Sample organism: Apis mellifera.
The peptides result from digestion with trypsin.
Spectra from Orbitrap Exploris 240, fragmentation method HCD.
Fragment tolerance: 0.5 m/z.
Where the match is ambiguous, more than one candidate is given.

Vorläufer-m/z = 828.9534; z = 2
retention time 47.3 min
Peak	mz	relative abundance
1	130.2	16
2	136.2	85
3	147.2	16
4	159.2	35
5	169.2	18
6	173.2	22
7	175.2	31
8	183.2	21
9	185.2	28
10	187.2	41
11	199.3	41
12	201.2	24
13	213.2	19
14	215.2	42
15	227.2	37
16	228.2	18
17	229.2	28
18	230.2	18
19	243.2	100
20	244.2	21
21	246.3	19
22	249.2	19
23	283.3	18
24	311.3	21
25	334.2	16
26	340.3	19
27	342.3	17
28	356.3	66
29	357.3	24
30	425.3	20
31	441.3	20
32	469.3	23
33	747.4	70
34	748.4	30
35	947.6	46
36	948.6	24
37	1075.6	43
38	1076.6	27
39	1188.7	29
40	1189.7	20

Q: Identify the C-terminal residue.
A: Arginine, symbol R.

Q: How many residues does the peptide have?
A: It contains 15 residues.

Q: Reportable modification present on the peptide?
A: None.

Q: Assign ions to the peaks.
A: 175.2 [y1], 246.3 [y2], 747.4 [y7], 947.6 [y9], 1075.6 [y10], 1188.7 [y11], 243.2 [b2], 356.3 [b3], 469.3 [b4], 229.2 [y2-NH3], 215.2 [a2], 441.3 [a4], 748.4 [y7 isotope], 948.6 [y9 isotope], 1076.6 [y10 isotope], 1189.7 [y11 isotope]

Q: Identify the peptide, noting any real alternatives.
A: LEILLQSLPMGSEAR (very high, 99%)